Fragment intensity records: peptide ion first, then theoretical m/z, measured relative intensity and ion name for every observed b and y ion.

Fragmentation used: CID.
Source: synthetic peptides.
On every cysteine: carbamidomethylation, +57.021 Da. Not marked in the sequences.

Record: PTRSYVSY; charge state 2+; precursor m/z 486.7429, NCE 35
182.081 30 y(1)
269.113 60 y(2)
303.156 3 b(5)²⁺
352.690 12 b(6)²⁺
355.209 4 b(3)
368.182 3 y(3)
387.693 10 y(6)²⁺
396.206 31 b(7)²⁺
442.241 4 b(4)
605.304 14 b(5)
704.373 100 b(6)
774.378 7 y(6)
791.405 37 b(7)
875.426 3 y(7)

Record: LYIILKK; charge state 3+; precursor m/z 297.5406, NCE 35
147.113 2 y(1)
275.208 2 y(2)
277.155 12 b(2)
307.734 29 y(5)²⁺
388.292 11 y(3)
389.265 100 y(6)²⁺
390.239 45 b(3)
501.376 11 y(4)
503.323 1 b(4)

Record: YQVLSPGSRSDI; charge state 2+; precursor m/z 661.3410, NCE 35
292.129 42 b(2)
391.198 34 b(3)
490.262 2 y(4)
504.282 16 b(4)
515.780 2 y(10)²⁺
538.280 1 b(10)²⁺
577.294 2 y(5)
579.809 2 y(11)²⁺
591.314 24 b(5)
595.794 16 b(11)²⁺
634.315 4 y(6)
731.368 100 y(7)
818.400 80 y(8)
931.484 49 y(9)
988.521 2 b(9)
1030.553 51 y(10)